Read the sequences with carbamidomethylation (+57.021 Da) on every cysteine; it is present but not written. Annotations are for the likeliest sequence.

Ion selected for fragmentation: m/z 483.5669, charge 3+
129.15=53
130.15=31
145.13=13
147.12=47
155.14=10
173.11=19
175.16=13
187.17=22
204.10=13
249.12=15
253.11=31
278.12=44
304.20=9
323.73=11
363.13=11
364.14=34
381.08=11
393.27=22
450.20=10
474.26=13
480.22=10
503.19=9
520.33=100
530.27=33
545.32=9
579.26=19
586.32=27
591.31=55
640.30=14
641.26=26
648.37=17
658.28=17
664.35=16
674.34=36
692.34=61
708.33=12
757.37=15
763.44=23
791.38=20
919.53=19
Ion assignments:
147.12 y1 +K
278.12 y2 +M
393.27 y3 +D
530.27 y4 +H
658.28 y5 +Q
757.37 y6 +V
253.11 y6^3+
304.20 b2 +RF
520.33 b4 +TD
591.31 b5 +A
692.34 b6 +T
791.38 b7 +V
919.53 b8 +Q
586.32 b10^2+ +HD
640.30 y5-H2O
641.26 y5-NH3
503.19 b4-NH3
674.34 b6-H2O
129.15 a1 or y1-H2O
First choice: RFTDATVQHDMK
Conf.: 0.99
Mods: none
Molecular formula: C61H97N19O20S
Monoisotopic mass: 1447.6878 Da
Error: -6.2 ppm
Intensity explained: 66%
Bond coverage: 9 of 11
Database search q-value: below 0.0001
Protein: Uncharacterized protein (AB1Y20_014575, A0AB34IES0)
Neutral mass: 1447.679 Da
Order not shown by the fragments: R1-F2, T3-D4

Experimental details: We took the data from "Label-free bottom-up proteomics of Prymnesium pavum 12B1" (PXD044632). Species sampled: Prymnesium parvum. Recorded for this sample: strain: 12B1; material: lyophilized cell pellet; extract: tryptic peptides (urea/SDS lysate). Digestion of the proteins employed trypsin. Instrument = Orbitrap Fusion; fragmentation = HCD. MS2 resolution: low (0.5 m/z tolerance).